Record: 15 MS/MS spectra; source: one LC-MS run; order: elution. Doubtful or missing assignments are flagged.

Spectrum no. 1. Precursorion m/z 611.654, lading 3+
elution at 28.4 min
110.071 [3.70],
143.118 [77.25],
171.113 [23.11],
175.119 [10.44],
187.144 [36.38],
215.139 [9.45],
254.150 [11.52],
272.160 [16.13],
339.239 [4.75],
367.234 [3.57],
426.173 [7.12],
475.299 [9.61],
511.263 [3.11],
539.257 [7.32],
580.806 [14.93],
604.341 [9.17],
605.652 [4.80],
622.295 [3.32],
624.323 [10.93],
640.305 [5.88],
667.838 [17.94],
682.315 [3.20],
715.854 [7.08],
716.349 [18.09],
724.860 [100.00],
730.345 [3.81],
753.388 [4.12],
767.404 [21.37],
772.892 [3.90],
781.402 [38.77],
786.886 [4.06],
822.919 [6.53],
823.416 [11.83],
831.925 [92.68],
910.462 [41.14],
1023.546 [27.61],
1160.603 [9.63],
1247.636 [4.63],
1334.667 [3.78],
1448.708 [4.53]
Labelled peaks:
y1 175.119
y4 475.299
y5 604.341
y6 767.404
y7 910.462
y8 1023.546
y9 1160.603
y9^2 580.806
y10 1247.636
y10^2 624.323
y11 1334.667
y11^2 667.838
y12 1448.708
y12^2 724.860
y13^2 781.402
y14^2 831.925
b2 171.113
b3 272.160
y12-H2O^2 715.854
y12-NH3^2 716.349
y13-NH3^2 772.892
y14-H2O^2 822.919
y14-NH3^2 823.416
b3-H2O 254.150
b4-H2O 367.234
a2 143.118
p-H2O^3 605.652
int IT-CO 187.144
int IT 215.139
int NSSH 426.173
immonium H 110.071
Assignment: GITINSSHIE[Methyl]YETAKR
Posterior probability: 90%

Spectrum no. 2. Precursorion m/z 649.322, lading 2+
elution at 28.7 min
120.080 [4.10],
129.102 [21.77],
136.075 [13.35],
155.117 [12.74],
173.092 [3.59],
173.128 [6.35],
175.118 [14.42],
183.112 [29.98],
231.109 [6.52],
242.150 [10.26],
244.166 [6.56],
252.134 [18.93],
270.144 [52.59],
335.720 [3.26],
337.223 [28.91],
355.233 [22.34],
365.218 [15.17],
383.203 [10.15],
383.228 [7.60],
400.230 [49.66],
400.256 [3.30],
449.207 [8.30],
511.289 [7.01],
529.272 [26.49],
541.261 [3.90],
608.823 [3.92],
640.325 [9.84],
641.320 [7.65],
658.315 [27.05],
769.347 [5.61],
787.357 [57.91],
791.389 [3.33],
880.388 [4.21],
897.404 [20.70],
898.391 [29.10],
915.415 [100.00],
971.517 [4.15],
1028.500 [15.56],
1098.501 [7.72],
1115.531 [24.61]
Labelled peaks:
y1 175.118
y3 400.230
y4 529.272
y5 658.315
y6 787.357
y7 915.415
y8 1028.500
y9 1115.531
b2 183.112
b3 270.144
b4 383.228
b5 511.289
b6 640.325
y3-NH3 383.203
y6-H2O 769.347
y7-H2O 897.404
y7-NH3 898.391
y7-H2O^2 449.207
y9-NH3 1098.501
b3-H2O 252.134
b4-H2O 365.218
a2 155.117
a3 242.150
a4 355.233
Assignment: [Delta:H(2)C(2)]-VGSIQEEEPQR
Posterior probability: 90%

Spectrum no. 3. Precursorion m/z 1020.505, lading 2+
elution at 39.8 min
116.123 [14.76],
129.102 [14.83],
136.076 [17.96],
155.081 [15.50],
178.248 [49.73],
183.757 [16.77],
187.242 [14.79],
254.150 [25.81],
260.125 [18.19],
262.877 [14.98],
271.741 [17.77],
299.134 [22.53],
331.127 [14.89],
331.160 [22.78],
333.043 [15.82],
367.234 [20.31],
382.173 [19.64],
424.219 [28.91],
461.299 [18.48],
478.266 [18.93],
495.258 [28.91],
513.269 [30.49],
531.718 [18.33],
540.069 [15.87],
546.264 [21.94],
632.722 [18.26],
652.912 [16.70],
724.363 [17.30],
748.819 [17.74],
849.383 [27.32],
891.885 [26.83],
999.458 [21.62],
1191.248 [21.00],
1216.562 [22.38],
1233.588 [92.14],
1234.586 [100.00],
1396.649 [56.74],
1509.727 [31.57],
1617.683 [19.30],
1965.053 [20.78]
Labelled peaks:
y7 849.383
y11 1233.588
y12 1396.649
y13 1509.727
b3 260.125
b4 331.160
y1-H2O 129.102
y4-H2O 546.264
y11-NH3 1216.562
b6-H2O 513.269
immonium Y 136.076
y11 isotope 1234.586
Assignment: TTGASIIYPTSVNGNW[Oxidation]NTK
Posterior probability: 35%

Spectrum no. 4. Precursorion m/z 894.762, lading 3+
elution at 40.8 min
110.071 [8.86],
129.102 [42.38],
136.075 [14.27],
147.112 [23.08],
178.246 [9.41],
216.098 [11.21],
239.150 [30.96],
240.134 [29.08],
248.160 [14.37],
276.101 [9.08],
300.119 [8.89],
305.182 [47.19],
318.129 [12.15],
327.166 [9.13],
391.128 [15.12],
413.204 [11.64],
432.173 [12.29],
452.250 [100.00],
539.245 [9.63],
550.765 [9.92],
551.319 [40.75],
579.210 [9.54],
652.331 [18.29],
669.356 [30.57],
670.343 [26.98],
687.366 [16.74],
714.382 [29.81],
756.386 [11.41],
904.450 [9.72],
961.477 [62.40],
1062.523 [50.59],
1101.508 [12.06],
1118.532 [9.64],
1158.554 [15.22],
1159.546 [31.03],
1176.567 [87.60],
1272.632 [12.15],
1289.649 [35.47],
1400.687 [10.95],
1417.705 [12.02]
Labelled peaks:
y1 147.112
y2 248.160
y3 305.182
y4 452.250
y5 551.319
y6 714.382
y7 904.450
y8 961.477
y9 1062.523
y10 1176.567
y11 1289.649
y12 1417.705
b6 687.366
b10 1118.532
y1-H2O 129.102
y10-H2O 1158.554
y10-NH3 1159.546
y11-NH3 1272.632
y12-NH3 1400.687
b2-H2O 239.150
b2-NH3 240.134
b3-NH3 327.166
b6-H2O 669.356
b6-NH3 670.343
b7-H2O 756.386
b10-NH3 1101.508
b10-H2O^2 550.765
int NT 216.098
int M[Oxidation]Q 276.101
int SET-H2O 300.119
int SET 318.129
int QDM[Oxidation] 391.128
int STQD 432.173
immonium Y 136.075
Assignment: QKSETISTQDM[Oxidation]QLNTGW[Trp->Kynurenin]YVFGTK
Posterior probability: 90%

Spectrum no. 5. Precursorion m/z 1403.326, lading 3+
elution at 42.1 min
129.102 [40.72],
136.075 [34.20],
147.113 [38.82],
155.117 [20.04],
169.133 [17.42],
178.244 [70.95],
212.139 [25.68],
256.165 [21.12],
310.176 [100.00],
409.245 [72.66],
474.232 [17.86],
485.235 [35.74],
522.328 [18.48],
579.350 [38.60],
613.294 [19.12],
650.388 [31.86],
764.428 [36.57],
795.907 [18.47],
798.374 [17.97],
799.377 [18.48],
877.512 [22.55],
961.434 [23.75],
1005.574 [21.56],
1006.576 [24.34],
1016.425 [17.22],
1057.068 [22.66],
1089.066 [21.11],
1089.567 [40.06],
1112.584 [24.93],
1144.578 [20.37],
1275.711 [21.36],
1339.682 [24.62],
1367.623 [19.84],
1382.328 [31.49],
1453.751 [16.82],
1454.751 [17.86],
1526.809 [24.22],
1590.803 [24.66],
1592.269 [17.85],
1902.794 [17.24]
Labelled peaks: no ion series assigned
Assignment: unknown

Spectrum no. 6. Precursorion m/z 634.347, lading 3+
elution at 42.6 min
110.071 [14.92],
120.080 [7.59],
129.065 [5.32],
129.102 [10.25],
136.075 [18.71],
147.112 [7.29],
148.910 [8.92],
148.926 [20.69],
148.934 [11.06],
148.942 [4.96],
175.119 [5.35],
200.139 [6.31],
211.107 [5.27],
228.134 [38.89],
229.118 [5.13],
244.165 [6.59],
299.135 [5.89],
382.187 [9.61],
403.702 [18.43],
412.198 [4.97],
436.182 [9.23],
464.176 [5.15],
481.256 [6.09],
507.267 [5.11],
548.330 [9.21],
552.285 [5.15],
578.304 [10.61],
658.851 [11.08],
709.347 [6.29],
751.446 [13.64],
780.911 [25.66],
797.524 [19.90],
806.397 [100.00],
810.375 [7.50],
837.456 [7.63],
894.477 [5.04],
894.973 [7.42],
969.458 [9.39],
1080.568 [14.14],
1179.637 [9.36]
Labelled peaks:
y1 147.112
y7 751.446
y10 1080.568
y11 1179.637
y12^2 658.851
y14^2 780.911
y15^2 837.456
y16^2 894.477
b2 228.134
y1-H2O 129.102
b2-NH3 211.107
a2 200.139
int PFH 382.187
int PFHV 481.256
immonium H 110.071
immonium F 120.080
y16^2 isotope 894.973
Assignment: INIPFHVAE[Methyl]DPLHSVAK
Posterior probability: 70%
Other possibilities: INIPFHVAED[Methyl]PLHSVAK, probability 20%
Same sequence; the site is what is uncertain.

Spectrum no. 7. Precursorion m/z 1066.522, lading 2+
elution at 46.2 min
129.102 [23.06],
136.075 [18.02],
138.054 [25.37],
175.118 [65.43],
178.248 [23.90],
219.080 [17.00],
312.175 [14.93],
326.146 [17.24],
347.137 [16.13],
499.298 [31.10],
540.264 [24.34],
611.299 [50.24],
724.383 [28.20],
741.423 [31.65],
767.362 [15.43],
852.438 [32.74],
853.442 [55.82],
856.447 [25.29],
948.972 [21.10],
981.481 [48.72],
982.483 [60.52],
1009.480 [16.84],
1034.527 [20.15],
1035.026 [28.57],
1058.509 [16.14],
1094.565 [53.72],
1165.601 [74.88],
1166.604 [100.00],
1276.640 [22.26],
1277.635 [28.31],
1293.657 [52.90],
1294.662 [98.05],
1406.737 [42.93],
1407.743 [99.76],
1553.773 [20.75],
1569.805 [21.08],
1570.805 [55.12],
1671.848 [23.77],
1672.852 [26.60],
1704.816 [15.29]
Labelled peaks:
y1 175.118
y2 312.175
y4 540.264
y5 611.299
y6 724.383
y7 852.438
y8 981.481
y9 1094.565
y10 1165.601
y11 1293.657
y12 1406.737
y13 1569.805
b2 219.080
b3 347.137
y11-NH3 1276.640
immonium Y 136.075
y7 isotope 853.442
y8 isotope 982.483
y10 isotope 1166.604
y11-NH3 isotope 1277.635
y11 isotope 1294.662
y12 isotope 1407.743
y13 isotope 1570.805
Assignment: AM[Oxidation]QNTYLQALEQLANNHR isolated at M+1
Posterior probability: 99%

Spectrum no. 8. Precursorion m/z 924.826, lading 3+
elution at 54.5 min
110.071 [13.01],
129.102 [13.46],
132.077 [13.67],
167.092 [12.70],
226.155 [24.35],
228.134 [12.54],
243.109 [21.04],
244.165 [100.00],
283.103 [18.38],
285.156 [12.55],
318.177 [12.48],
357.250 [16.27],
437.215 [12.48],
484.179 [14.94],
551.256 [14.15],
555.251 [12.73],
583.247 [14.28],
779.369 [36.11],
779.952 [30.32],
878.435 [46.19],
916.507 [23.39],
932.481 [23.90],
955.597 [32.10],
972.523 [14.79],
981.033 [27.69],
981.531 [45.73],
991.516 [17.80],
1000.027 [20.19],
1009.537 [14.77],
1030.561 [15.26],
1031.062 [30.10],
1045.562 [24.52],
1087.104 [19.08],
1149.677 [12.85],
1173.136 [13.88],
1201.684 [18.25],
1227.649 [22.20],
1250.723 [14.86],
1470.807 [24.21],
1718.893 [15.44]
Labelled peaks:
y2 244.165
y3 357.250
y8 955.597
y9 1149.677
y10 1250.723
y12 1470.807
y15^2 916.507
y16^2 981.033
y17^2 1030.561
y18^2 1087.104
y1-H2O 129.102
y2-H2O 226.155
y16-NH3^2 972.523
b6-NH3 583.247
int GNL 285.156
immonium H 110.071
y16^2 isotope 981.531
y17^2 isotope 1031.062
Assignment: VSNQGNLVEFTLGYTH[Carbamidomethyl]PIFLQLPK
Posterior probability: 40%

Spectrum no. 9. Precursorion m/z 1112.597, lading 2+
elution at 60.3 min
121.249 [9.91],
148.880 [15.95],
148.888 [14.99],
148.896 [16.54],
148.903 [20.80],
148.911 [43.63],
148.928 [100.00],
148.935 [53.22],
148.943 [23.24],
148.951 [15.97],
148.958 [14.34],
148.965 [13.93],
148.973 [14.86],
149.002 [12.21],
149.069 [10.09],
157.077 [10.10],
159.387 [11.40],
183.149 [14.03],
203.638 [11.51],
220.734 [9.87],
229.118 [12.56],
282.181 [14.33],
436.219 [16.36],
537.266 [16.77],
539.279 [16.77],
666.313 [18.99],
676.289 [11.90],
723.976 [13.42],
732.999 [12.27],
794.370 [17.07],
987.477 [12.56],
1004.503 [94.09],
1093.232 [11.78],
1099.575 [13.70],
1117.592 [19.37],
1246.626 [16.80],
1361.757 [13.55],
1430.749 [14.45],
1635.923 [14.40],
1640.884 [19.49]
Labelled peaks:
y4 537.266
y5 666.313
y7 794.370
y9 1004.503
y10 1117.592
y11 1246.626
y13 1430.749
y15 1640.884
b2 229.118
y9-NH3 987.477
y10-H2O 1099.575
int PIA 282.181
Assignment: DILGANPIAIQ[Deamidated]IPIGAEENFK
Posterior probability: 90%

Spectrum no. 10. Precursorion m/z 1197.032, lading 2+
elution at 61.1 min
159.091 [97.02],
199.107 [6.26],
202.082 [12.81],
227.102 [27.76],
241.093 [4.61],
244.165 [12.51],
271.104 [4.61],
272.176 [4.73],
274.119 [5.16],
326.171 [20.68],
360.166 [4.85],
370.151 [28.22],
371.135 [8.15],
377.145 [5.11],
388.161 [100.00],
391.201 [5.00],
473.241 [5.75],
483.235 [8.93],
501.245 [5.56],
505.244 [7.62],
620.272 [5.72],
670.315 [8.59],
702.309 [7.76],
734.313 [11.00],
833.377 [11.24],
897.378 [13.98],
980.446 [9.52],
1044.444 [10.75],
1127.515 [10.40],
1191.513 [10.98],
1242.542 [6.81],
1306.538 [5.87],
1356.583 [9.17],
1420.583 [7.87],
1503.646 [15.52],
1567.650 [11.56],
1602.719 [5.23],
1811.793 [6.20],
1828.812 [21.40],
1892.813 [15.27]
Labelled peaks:
y2 244.165
y3 391.201
y4 505.244
y5 620.272
y6 734.313
y7 897.378
y8 1044.444
y9 1191.513
y10 1306.538
y11 1420.583
y12 1567.650
y15 1892.813
b2 202.082
b3 388.161
b4 501.245
y6-CH4SO 670.315
y7-CH4SO 833.377
y8-CH4SO 980.446
y9-CH4SO 1127.515
y10-CH4SO 1242.542
y11-CH4SO 1356.583
y12-CH4SO 1503.646
y13-CH4SO 1602.719
y15-CH4SO 1828.812
b3-H2O 370.151
b3-NH3 371.135
b4-H2O 483.235
a3 360.166
int PE-CO 199.107
int PE 227.102
int SW 274.119
int PEV 326.171
int FND 377.145
int PEVF 473.241
int PEVFND 702.309
immonium W 159.091
Assignment: NSWLPEVFNDFFYNN[Deamidated]NM[Oxidation]PK
Posterior probability: 90%
Other possibilities: NSWLPEVFNDFFYNNN[Deamidated]M[Oxidation]PK, probability 5%
Same sequence; the site is what is uncertain.

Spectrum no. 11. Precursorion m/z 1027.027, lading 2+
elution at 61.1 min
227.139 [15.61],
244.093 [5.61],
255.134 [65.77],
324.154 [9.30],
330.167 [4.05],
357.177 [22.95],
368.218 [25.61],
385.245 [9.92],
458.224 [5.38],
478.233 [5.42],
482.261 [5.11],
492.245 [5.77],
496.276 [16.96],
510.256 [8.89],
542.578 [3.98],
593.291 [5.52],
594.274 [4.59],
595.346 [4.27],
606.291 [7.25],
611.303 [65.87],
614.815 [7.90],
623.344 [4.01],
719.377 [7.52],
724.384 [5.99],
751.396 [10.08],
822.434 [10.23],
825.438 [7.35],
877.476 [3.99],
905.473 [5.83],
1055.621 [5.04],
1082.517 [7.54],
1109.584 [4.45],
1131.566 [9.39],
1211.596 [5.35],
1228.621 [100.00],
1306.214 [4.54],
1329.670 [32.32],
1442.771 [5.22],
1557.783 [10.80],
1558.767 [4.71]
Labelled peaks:
y4 478.233
y5 606.291
y6 719.377
y8 905.473
y10 1131.566
y11 1228.621
y11^2 614.815
y12 1329.670
y14 1557.783
b2 255.134
b3 368.218
b4 496.276
b5 611.303
b6 724.384
b7 825.438
y11-NH3 1211.596
b5-H2O 593.291
b5-NH3 594.274
a2 227.139
int QD 244.093
int PPE 324.154
int DIT 330.167
int LQD 357.177
int QDIT 458.224
int PPESV 510.256
int PPESVL 623.344
Assignment: [Delta:H(2)C(2)]-VELQDITPPESVLQAMEK
Posterior probability: 85%

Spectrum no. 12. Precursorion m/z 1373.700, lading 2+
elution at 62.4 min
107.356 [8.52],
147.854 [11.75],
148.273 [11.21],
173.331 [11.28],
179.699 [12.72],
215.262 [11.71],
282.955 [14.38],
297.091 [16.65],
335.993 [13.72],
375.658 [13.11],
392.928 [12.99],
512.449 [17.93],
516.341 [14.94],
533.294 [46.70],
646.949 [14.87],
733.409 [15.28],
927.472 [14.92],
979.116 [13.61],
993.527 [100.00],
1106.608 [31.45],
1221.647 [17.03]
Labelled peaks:
y5 533.294
y7 733.409
y9 993.527
y10 1106.608
y11 1221.647
b9 927.472
Assignment: LLGNVEDSVLEEVQDIPYTVGE[Methyl]SVK
Posterior probability: 35%

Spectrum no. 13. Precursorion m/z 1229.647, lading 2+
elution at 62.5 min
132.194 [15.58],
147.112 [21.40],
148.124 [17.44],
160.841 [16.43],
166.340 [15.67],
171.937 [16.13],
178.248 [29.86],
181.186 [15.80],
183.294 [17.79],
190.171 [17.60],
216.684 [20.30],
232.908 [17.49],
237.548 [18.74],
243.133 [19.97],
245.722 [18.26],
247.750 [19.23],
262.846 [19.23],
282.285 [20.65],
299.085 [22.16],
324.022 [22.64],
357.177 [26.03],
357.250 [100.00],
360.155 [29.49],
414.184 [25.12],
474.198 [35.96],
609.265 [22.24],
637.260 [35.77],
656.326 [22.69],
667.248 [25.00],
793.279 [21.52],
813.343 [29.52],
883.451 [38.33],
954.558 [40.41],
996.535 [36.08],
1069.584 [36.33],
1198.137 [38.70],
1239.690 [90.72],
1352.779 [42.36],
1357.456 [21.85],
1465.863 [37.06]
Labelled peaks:
y1 147.112
y3 357.250
y9 954.558
y10 1069.584
y12 1239.690
y13 1352.779
y14 1465.863
b2 243.133
b3 357.177
b7-NH3 813.343
int PFD 360.155
int NPFD 474.198
int PFDNY 637.260
Assignment: LENPFDNYIIGLDE[Methyl]GAVNIPLK
Posterior probability: 20%
Other possibilities: LENPFDNYILGLDE[Methyl]GAVNIPLK, probability 20%
The I/L forms fit the peaks equally well.

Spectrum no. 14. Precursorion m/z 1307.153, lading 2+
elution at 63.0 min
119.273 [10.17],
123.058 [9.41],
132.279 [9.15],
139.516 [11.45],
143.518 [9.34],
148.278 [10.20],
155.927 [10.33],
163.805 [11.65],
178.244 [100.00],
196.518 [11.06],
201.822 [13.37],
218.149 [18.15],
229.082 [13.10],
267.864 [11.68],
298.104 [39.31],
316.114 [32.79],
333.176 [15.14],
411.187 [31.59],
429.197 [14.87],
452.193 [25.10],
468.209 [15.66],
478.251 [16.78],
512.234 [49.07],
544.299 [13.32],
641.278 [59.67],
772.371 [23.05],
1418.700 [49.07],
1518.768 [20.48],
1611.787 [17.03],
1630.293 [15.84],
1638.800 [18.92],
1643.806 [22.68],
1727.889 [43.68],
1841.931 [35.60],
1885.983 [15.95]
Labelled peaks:
y2 218.149
y3 333.176
y13 1418.700
y16 1727.889
y17 1841.931
b2 229.082
b3 316.114
b4 429.197
b7 772.371
b3-H2O 298.104
b4-H2O 411.187
b5-H2O 512.234
b6-H2O 641.278
Assignment: [Acetyl]-DASLTEINPLVITEQDELSAVDAK
Posterior probability: 35%

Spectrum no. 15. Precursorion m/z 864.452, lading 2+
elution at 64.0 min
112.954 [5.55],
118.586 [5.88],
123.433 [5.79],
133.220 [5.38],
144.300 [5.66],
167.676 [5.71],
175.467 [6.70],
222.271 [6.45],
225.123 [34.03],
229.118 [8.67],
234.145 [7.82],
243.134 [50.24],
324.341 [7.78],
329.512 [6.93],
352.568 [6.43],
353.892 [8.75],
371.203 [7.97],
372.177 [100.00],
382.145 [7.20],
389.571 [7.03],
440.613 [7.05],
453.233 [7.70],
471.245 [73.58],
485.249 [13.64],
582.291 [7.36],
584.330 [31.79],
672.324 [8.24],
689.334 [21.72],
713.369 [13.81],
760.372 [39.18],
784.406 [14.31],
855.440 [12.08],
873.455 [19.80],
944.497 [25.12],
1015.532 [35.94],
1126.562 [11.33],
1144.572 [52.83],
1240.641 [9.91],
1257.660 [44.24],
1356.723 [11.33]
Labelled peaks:
y2 234.145
y3 371.203
y4 485.249
y6 689.334
y7 760.372
y8 873.455
y9 944.497
y10 1015.532
y11 1144.572
y12 1257.660
y13 1356.723
b2 243.134
b3 372.177
b4 471.245
b5 584.330
b6 713.369
b7 784.406
b8 855.440
y11-H2O 1126.562
y12-NH3 1240.641
b2-H2O 225.123
b4-H2O 453.233
int EV 229.118
Assignment: [Acetyl]-SLEVIEAALAGFNHSK
Posterior probability: 90%

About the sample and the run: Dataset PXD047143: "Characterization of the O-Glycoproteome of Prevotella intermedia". Source species: Prevotella intermedia ATCC 25611 = DSM 20706. Conditions of this sample: strain: ATCC 25611. Digested with trypsin. Instrument for these spectra: Orbitrap Fusion Lumos.